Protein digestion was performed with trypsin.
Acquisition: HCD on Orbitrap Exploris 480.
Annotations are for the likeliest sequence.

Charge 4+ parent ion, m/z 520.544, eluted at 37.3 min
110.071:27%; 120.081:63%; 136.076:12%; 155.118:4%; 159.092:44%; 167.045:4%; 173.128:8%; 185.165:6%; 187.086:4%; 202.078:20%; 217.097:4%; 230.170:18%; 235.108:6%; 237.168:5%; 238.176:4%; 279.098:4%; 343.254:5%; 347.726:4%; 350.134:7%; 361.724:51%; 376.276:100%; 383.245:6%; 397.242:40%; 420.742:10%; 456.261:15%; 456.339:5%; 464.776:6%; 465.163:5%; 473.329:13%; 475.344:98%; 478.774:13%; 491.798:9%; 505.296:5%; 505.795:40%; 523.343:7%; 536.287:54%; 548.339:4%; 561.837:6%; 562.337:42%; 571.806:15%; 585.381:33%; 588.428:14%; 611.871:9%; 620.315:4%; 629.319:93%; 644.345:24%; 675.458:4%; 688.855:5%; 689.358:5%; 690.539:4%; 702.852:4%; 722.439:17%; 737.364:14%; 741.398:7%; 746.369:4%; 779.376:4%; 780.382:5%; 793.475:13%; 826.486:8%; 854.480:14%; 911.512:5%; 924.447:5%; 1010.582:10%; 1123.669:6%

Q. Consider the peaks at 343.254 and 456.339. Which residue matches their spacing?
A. The spacing comes out at 113.085. That corresponds to leucine or isoleucine (L/I), residue mass 113.084.

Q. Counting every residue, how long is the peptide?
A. 14 residues long.

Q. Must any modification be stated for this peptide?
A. Yes, the peptide carries a TMT 6/10/11-plex tag on the N-terminus and a TMT 6/10/11-plex tag on K14.

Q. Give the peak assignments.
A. 376.276 = y1+; 475.344 = y2+; 238.176 = y2++; 588.428 = y3+; 675.458 = y4+; 343.254 = b1+; 456.339 = b2+; 585.381 = b3+; 722.439 = b4+; 361.724 = b4++; 793.475 = b5+; 397.242 = b5++; 478.774 = b6++; 536.287 = b7++; 571.806 = b8++; 629.319 = b9++; 702.852 = b10++; 746.369 = b11++; 620.315 = b9-H2O++; 737.364 = b11-H2O++; 235.108 = internal AY; 279.098 = internal YD; 350.134 = internal AYD; 465.163 = internal YDAD; 110.071 = immonium H; 120.081 = immonium F; 136.076 = immonium Y; 230.170 = tag ion

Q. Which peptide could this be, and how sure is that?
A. [TMT6plex]-ILEHAYDADFSIVK[TMT6plex] [0.99]